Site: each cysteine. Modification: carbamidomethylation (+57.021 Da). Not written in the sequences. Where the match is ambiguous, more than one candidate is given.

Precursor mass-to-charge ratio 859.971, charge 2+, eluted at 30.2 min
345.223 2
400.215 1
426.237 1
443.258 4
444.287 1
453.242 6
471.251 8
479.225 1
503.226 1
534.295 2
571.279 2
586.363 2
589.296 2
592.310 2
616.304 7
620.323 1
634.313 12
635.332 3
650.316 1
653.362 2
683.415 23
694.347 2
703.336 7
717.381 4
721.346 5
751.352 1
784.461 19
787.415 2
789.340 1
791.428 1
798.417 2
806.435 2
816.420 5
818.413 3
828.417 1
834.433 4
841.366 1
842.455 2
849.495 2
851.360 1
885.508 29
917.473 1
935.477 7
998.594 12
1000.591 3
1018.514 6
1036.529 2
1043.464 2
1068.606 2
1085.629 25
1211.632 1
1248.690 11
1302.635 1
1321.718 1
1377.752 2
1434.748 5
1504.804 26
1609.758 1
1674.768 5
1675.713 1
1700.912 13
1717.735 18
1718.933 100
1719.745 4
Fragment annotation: 345.22 [y3 +AVR], 444.29 [y4 +V], 586.36 [y6 +AA], 683.42 [y7 +P], 784.46 [y8 +T], 885.51 [y9 +T], 443.26 [y9++], 998.59 [y10 +L], 1085.63 [y11 +S], 1248.69 [y12 +Y], 717.38 [y15++ +GGA], 1504.80 [y16 +A], 400.22 [b5], 471.25 [b6 +A], 634.31 [b7 +Y], 721.35 [b8 +S], 834.43 [b9 +L], 935.48 [b10 +T], 1036.53 [b11 +T], 1068.61 [y11-NH3], 453.24 [b6-H2O], 616.30 [b7-H2O], 703.34 [b8-H2O], 816.42 [b9-H2O], 917.47 [b10-H2O], 1018.51 [b11-H2O], 806.44 [a9], 1718.93 [prec]
Sequence: TIAGGAYSLTTPAAVAVR (prob. 0.99)
Calculated mass: 1717.9363 Da; Explained intensity: 78%; From protein: Uncharacterized protein (PDIGIT_LOCUS4885, A0A9W4XT43); Organism: Periconia digitata; Precursor neutral mass: 1717.927 Da; Residues whose order the peaks leave open: T1-I2, A16-R18

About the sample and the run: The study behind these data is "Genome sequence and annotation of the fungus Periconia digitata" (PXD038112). This sample is of Periconia digitata origin. Sample conditions: strain: Y3 (CNCM I-4278); material: mycelium. The proteins underwent trypsin digestion. Instrument used: timsTOF Pro.